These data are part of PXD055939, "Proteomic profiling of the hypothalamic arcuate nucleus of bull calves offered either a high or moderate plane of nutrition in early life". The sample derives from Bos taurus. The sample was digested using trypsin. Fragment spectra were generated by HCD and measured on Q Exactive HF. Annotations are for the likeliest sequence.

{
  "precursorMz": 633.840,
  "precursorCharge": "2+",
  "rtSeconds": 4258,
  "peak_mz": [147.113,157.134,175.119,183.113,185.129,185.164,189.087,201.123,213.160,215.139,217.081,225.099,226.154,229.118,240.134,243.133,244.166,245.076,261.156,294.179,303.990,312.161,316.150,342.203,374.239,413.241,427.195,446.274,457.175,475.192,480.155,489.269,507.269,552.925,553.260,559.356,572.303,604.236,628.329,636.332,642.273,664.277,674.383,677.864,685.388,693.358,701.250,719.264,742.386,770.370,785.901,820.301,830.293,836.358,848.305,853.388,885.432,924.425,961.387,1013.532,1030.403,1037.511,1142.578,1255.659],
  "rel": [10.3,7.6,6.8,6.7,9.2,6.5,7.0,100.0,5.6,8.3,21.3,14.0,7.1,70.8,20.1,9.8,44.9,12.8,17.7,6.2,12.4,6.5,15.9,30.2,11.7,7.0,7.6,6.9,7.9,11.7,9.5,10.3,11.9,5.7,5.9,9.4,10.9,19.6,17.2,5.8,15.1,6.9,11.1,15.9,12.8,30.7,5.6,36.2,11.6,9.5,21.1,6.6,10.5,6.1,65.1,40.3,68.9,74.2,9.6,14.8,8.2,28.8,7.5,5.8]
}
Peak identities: 147.11 y1, 261.16 y2, 374.24 y3, 489.27 y4, 685.39 y6
Shortlist:
#1 YTAFVPVDINK | very likely
Mods: none
Elemental formula: C60H91N13O17
Calculated mass: 1265.6656 Da
Bonds covered: 5 of 10
Protein: von Willebrand factor A domain containing 5B1 (VWA5B1, E1BB39)
Protein's organism: Bos taurus